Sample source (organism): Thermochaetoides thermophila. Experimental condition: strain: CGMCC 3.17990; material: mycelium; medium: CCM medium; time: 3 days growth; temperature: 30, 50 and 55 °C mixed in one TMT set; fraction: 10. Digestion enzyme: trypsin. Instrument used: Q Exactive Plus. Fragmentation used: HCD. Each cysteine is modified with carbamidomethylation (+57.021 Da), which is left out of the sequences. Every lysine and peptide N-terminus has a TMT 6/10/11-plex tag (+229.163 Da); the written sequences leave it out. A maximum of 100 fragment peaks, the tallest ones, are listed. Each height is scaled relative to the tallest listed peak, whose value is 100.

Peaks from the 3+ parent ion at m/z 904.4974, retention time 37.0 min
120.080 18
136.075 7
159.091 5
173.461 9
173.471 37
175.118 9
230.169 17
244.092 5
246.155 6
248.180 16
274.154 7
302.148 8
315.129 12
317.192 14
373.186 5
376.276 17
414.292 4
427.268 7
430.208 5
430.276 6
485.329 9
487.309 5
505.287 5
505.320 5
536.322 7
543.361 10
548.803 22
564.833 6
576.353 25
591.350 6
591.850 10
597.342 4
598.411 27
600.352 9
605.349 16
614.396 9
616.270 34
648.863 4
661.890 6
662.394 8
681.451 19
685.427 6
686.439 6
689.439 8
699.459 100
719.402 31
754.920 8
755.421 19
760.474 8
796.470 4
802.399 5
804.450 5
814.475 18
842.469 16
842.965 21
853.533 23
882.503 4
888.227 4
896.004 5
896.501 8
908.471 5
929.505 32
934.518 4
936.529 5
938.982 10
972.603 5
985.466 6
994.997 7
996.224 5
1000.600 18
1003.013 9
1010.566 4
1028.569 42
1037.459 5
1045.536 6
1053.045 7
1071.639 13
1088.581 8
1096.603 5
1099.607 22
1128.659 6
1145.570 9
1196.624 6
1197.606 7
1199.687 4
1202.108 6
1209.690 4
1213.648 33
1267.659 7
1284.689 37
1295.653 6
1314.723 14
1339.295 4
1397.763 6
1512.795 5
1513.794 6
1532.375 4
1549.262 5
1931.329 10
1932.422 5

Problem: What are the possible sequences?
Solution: LAALTPGFAGADIANAVN(deam)EAALIAAR
Reliability: 0.99

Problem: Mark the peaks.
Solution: {"imm F": 120.080, "y1": 175.118, "whole tag": 230.169, "int(GAD)": 244.092, "y2": 246.155, "int(PGF)": 302.148, "int(AGAD)": 315.129, "y3": 317.192, "int(PGFA)": 373.186, "b2": 414.292, "int(PGFAG)": 430.208, "y4": 430.276, "b3": 485.329, "y5": 543.361, "b4": 598.411, "y6": 614.396, "b5-H2O": 681.451, "y7": 685.427, "b5": 699.459, "y8-H2O": 796.470, "y8": 814.475, "b7": 853.533, "y9": 929.505, "a8": 972.603, "b8": 1000.600, "y10-H2O": 1010.566, "y10": 1028.569, "b9": 1071.639, "y11": 1099.607, "b10": 1128.659, "y12-NH3": 1196.624, "b11": 1199.687, "y12": 1213.648, "y13-NH3": 1267.659, "y13": 1284.689, "b12": 1314.723, "y14": 1397.763, "y15": 1512.795, "y15+i": 1513.794}

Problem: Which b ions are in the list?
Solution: b2, b3, b4, b5, b7, b8, b9, b10, b11 and b12.